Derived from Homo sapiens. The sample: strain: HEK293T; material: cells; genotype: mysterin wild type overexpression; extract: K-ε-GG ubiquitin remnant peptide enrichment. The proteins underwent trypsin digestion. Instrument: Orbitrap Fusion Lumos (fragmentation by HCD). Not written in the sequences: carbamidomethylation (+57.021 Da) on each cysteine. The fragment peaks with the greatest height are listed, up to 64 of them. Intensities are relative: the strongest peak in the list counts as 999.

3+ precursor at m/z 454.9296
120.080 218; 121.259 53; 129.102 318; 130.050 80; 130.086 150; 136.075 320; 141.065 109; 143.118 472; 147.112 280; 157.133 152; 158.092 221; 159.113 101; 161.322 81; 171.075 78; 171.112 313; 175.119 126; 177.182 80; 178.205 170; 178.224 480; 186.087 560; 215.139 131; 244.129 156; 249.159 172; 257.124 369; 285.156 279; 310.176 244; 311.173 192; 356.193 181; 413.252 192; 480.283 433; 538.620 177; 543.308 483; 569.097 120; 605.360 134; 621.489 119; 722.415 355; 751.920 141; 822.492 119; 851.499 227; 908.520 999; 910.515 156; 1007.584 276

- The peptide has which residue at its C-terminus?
  It is lysine (K).

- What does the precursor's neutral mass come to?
  1361.767 Da, the result of (m/z minus 1.00728) times 3.

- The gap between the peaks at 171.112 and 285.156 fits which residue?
  gap=114.044; residue=asparagine (N); residue mass=114.043

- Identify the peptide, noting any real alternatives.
  VANAVSVK[+114.0429]GIYK
Certainty: 0.99

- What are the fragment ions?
  908.520 y7
186.087 internal AN
143.118 a2
480.283 y4
257.124 internal ANA
722.415 y5
136.075 Imm-Y
129.102 y1-H2O
171.112 b2
147.112 y1
285.156 b3
1007.584 y8
310.176 y2
158.092 internal AN-CO
413.252 internal K[+114.0429]GI
356.193 b4
130.086 y1-NH3

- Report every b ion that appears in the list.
  b2, b3 and b4.

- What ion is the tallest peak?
  That's y7 at m/z 908.520, in other words the last 7 residues (SVKGIYK), charge 1+.

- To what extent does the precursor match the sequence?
  A theoretical m/z of 454.9295 puts the error at +0.2 ppm.

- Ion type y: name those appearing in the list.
  y1, y2, y4, y5, y7 and y8.